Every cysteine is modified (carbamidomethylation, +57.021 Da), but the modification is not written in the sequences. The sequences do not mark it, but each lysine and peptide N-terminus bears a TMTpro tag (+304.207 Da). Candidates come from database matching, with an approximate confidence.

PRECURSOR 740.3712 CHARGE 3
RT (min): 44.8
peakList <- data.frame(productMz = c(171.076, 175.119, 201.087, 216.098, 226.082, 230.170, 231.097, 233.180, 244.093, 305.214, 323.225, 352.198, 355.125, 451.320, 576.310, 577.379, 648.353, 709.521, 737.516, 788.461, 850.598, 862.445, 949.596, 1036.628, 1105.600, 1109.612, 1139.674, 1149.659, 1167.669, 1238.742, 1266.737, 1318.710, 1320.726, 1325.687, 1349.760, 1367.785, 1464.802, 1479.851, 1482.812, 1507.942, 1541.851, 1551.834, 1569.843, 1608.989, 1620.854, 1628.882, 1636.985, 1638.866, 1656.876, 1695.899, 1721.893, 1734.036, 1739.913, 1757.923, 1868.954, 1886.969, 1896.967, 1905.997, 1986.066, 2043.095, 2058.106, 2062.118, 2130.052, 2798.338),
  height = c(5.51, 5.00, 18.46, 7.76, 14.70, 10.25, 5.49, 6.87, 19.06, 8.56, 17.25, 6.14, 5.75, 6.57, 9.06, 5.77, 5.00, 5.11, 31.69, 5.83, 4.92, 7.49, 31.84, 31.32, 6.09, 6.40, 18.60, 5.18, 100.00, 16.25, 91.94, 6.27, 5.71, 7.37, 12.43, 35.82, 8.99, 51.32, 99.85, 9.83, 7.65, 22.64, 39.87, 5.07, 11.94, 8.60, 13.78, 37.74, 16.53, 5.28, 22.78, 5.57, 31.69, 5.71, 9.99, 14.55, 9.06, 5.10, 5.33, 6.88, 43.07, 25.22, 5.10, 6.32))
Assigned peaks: 201.087 [y2-H2O], 216.098 [internal-EN-CO], 226.082 [internal-EN-H2O], 231.097 [internal-TE], 244.093 [internal-EN], 305.214 [whole tag], 709.521 [a1], 737.516 [b1], 949.596 [b3], 1036.628 [b4], 1139.674 [a5], 1149.659 [b5-H2O], 1167.669 [b5], 1238.742 [a6], 1266.737 [b6], 1367.785 [b7], 1464.802 [b8-H2O], 1482.812 [b8], 1541.851 [a9], 1551.834 [b9-H2O], 1569.843 [b9], 1628.882 [a10], 1638.866 [b10-H2O], 1656.876 [b10], 1739.913 [b11-H2O], 1757.923 [b11], 1868.954 [b12-H2O], 1886.969 [b12], 2130.052 [b14]
Proposed peptides: {"KPDSMVTN(+0.98)SSTENEA": "confident, 99%"}
Modified residues: deamidation on N8 | Formula: C79[13C]14H153N19[15N]4O36S | Calculated mass: 2218.0920 Da | Precursor mass error: -0.1 ppm | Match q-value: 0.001 | Observed mass: 2218.092 Da | Residues whose order the peaks leave open: P2-D3, N13-E14

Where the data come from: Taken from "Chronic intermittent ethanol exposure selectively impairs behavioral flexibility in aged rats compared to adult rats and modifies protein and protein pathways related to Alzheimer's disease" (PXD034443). The origin of the sample is Rattus norvegicus. Sample conditions: material: hippocampus; time: aged (70 weeks old at start); tmt mix: ethanol gavage and water gavage rats; fraction: 19. Proteins were digested with trypsin. The spectra were recorded on Q Exactive HF.